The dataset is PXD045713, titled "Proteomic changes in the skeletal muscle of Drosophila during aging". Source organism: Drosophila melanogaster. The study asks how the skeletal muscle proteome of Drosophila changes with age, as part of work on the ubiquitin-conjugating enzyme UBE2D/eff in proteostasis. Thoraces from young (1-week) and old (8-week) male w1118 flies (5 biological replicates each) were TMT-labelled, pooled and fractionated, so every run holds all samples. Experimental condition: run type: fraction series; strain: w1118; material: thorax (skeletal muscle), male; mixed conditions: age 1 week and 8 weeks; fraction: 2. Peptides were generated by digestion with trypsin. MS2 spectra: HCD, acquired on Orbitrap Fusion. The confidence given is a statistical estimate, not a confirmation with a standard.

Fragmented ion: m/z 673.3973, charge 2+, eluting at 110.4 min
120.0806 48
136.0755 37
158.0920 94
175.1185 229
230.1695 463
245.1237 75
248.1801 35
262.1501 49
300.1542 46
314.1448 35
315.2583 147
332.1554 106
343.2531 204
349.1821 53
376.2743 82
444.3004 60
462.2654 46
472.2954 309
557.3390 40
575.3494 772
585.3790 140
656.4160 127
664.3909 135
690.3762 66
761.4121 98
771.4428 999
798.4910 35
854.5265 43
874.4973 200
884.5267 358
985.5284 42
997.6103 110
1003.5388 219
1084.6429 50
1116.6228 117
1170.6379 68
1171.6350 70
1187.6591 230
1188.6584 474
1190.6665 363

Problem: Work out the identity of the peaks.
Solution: 175.1185: y(1), 262.1501: y(2), 349.1821: y(3), 462.2654: y(4), 575.3494: y(5), 690.3762: y(6), 761.4121: y(7), 874.4973: y(8), 1003.5388: y(9), 343.2531: b(1), 472.2954: b(2), 585.3790: b(3), 656.4160: b(4), 771.4428: b(5), 884.5267: b(6), 997.6103: b(7), 1084.6429: b(8), 158.0920: y(1)-17, 245.1237: y(2)-17, 332.1554: y(3)-17, 557.3390: y(5)-18, 985.5284: y(9)-18, 315.2583: a(1), 444.3004: a(2), 664.3909: precursor-18^2, 300.1542: int. LAD, 230.1695: tag ion

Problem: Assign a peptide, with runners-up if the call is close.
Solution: [TMT6plex]-LELADLLSSR, probability 99%

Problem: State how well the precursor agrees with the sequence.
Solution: Theoretical m/z = 673.3981, thus error = -1.1 ppm.

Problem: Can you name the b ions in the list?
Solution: b1, b2, b3, b4, b5, b6, b7 and b8.

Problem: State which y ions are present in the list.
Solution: y1, y2, y3, y4, y5, y6, y7, y8 and y9.

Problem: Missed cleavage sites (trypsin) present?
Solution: None were missed.